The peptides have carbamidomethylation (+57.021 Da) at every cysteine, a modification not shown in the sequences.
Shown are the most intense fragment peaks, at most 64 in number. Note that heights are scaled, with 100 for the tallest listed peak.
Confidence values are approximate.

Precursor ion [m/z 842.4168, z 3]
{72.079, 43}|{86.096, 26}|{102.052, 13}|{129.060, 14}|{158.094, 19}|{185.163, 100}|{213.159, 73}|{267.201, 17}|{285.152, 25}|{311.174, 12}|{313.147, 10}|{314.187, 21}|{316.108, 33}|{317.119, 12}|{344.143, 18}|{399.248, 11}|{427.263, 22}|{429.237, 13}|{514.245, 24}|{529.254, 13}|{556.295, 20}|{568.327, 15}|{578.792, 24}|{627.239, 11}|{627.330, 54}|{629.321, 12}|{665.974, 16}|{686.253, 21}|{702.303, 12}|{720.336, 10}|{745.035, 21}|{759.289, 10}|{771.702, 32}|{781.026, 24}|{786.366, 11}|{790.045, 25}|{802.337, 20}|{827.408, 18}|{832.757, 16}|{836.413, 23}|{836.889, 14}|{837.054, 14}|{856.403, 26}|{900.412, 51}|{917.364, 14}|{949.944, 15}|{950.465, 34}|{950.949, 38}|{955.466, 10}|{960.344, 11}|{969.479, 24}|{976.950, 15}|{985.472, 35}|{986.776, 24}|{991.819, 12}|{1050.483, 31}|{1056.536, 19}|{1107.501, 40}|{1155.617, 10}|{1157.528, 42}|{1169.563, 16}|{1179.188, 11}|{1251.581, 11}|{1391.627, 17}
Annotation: 856.403: y7, 969.479: y8 +L, 900.412: y16²⁺, 949.944: y17²⁺ +V, 985.472: y18²⁺ +A, 1107.501: y20²⁺ +DE, 213.159: b2 +LV, 556.295: b5 +VDE, 627.330: b6 +A, 955.466: b9 +VND, 702.303: y6-NH3, 976.950: y18-NH3²⁺, 185.163: a2, 836.413: prec-H2O³⁺, 285.152: int AVN, 313.147: int PNT, 344.143: int VDE, 72.079: Imm-V, 86.096: Imm-L/I
Assignment: LVVDEAVNDDNSVVSLHPNTMEK (90%)
Mods: none | Calculated monoisotopic mass: 2524.2115 Da | Explained intensity: 43% | Bond coverage: 8 of 22 | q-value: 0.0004 | Protein: Cell division cycle protein 48-like protein (L484_014570, W9RIC2) | Protein positions: 40-62 | Measured neutral mass: 2524.229 Da | Order not shown by the fragments: L1-V2, D4-E5, N8-D9, D10-S15, H17-K23

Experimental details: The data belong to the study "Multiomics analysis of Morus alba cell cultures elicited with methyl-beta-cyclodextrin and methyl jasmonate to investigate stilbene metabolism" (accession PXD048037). Source organism: Morus alba. The sample: material: suspension culture cells; extract: total protein, phenol extraction, tryptic digest. Proteins were digested with trypsin. Instrument used: 6550 iFunnel Q-TOF LC/MS. Fragmentation used: CID.